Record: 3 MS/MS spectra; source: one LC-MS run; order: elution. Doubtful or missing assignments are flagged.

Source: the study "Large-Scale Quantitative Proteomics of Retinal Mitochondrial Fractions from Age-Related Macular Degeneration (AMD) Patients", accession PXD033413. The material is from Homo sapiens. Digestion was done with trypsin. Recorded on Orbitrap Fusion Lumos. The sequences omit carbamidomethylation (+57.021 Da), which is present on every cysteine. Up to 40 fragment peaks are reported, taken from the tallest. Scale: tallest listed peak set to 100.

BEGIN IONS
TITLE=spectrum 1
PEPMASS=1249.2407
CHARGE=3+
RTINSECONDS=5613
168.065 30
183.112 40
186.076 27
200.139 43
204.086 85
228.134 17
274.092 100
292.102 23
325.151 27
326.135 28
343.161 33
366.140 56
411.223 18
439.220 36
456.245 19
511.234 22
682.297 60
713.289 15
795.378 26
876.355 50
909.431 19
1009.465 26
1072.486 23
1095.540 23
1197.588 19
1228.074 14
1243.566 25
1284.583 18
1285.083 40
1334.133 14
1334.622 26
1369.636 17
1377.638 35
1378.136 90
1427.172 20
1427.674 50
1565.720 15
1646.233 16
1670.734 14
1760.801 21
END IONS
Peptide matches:
#1 QVDLCNYVSVNGATAHPHIEND[-18.0106]GTVYNIGNCFGK | 15%
#2 QVDLCNYVSVNGAT[-18.0106]AHPHIENDGTVYNIGNCFGK | 10%
#3 QVDLCNYVSVNGATAHPHIENDGT[-18.0106]VYNIGNCFGK | 10%
#4 QVDLCNYVSVNGATAHPHIE[-18.0106]NDGTVYNIGNCFGK | 5%
#5 none of these | 60%
Peak annotations, assuming the first: 200.139 is a2, 228.134 is b2, 325.151 is b3-H2O, 326.135 is b3-NH3, 343.161 is b3, 439.220 is b4-NH3, 456.245 is b4, 511.234 is y4, 682.297 is y6, 713.289 is b6-NH3, 795.378 is y7, 876.355 is b7-NH3, 909.431 is y8, 1072.486 is y9, 1243.566 is prec-NH3^3, 1284.583 is y24^2, 1285.083 is y24^2 M+1, 1334.133 is y25^2, 1377.638 is y26^2, 1378.136 is y26^2 M+1, 1427.172 is y27^2, 1427.674 is y27^2 M+1, 1565.720 is y29^2

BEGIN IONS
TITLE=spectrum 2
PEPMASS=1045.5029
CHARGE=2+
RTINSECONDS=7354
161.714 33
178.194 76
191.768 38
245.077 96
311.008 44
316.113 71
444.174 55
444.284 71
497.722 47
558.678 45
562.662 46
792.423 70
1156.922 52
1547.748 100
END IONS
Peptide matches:
#1 DEAQVEQDAQALFQAGELK | 90%
Peak annotations: 245.077 is b2, 316.113 is b3, 444.174 is b4, 792.423 is y7, 1547.748 is y14

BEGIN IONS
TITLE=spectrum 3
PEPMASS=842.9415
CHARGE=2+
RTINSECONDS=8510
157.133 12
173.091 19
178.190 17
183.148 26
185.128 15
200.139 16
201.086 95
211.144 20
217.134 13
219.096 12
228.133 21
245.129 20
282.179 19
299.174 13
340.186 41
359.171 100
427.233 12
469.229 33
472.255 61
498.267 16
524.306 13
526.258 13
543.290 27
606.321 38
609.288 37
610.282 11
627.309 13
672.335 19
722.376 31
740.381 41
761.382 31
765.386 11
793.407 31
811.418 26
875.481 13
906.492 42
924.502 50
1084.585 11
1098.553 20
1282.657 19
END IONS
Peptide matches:
#1 IAPLEEGTLPFNLAEA | 90%
Peak annotations: 157.133 is a2, 185.128 is b2, 201.086 is y2-H2O, 219.096 is y2, 282.179 is b3, 340.186 is int(PLE), 359.171 is int(PFN), 469.229 is int(PLEE), 472.255 is int(LPFN), 524.306 is b5, 543.290 is int(PFNLA), 672.335 is int(PFNLAE), 761.382 is y7, 793.407 is b8-H2O, 811.418 is b8, 906.492 is b9-H2O, 924.502 is b9, 1282.657 is b12